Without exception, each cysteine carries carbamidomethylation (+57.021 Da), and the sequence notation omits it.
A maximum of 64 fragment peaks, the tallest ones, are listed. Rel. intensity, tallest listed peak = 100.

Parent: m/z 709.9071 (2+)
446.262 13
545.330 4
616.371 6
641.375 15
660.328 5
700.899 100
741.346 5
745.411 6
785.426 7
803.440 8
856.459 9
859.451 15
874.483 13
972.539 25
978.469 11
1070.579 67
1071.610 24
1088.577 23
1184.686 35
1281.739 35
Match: HPIVINEAVDLAK
Conf.: 99%
Share of listed intensity explained: 95%
Bond coverage: 10 of 12
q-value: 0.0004
Precursor neutral mass: 1417.800 Da
Explained peaks:
446.262: y4
545.330: y5
616.371: y6
641.375: y12++
700.899: precursor-H2O++
745.411: y7
785.426: b7-H2O
803.440: b7
856.459: b8-H2O
859.451: y8
874.483: b8
972.539: y9
1070.579: b10-H2O
1071.610: y10
1088.577: b10
1184.686: y11
1281.739: y12

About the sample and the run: Sample: Arabidopsis thaliana. Sample details: strain: Col-0; time: 2.5 weeks growth; medium: soil, 16 hour photoperiod. The proteins were cleaved with trypsin. Recorded on Q Exactive.